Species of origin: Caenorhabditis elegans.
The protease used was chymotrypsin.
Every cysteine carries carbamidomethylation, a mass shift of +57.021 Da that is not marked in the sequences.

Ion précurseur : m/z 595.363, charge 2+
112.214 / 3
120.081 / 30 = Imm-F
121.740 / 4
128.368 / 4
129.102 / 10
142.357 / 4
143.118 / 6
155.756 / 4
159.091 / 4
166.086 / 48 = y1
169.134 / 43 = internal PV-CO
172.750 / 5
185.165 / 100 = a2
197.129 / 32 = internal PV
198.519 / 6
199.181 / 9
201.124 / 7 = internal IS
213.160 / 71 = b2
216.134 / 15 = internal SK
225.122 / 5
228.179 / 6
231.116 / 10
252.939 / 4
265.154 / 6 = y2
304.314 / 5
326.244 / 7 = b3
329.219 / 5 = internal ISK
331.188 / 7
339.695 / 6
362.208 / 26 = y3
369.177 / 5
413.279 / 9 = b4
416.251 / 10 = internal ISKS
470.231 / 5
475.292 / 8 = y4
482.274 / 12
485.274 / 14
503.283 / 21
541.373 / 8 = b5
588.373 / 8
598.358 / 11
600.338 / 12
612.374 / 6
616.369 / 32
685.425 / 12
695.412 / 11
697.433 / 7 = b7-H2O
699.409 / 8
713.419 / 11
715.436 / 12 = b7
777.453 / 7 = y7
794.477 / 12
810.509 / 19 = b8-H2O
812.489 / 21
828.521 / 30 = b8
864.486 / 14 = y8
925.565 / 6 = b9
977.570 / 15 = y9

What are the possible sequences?
VLISKSSLPVF
P(correct): 0.99

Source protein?
WSN domain-containing protein (CELE_W03F11.4, O01777), residues 281 to 291.

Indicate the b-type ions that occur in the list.
b2, b3, b4, b5, b7, b8 and b9.